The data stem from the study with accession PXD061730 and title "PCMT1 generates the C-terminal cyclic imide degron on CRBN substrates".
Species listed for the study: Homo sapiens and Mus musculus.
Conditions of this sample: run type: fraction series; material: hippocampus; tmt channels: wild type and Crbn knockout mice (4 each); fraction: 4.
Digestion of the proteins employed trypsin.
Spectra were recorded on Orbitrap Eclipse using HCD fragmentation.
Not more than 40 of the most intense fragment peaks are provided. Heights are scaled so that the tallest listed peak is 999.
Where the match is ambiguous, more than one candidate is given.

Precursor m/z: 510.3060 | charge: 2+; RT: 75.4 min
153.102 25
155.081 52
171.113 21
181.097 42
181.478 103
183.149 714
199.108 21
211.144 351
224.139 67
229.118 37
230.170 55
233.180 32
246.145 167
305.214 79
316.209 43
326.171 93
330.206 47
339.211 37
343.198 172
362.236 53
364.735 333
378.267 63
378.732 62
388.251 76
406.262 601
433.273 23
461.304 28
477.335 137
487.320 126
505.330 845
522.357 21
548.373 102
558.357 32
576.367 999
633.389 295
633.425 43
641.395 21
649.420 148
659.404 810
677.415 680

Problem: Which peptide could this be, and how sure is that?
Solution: [+304.2071]-TVATPLN
P(correct): 98%
Other contenders: -

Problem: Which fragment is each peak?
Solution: 576.367 [b3] | 505.330 [b2] | 659.404 [b4-H2O] | 183.149 [internal PL-CO] | 677.415 [b4] | 406.262 [b1] | 211.144 [internal PL] | 343.198 [y3] | 246.145 [y2] | 649.420 [a4] | 477.335 [a2] | 487.320 [b2-H2O] | 548.373 [a3] | 326.171 [y3-NH3] | 305.214 [cleaved tag] | 378.267 [a1] | 181.097 [internal TP-H2O] | 229.118 [y2-NH3] | 558.357 [b3-H2O] | 171.113 [internal VA] | 199.108 [internal TP]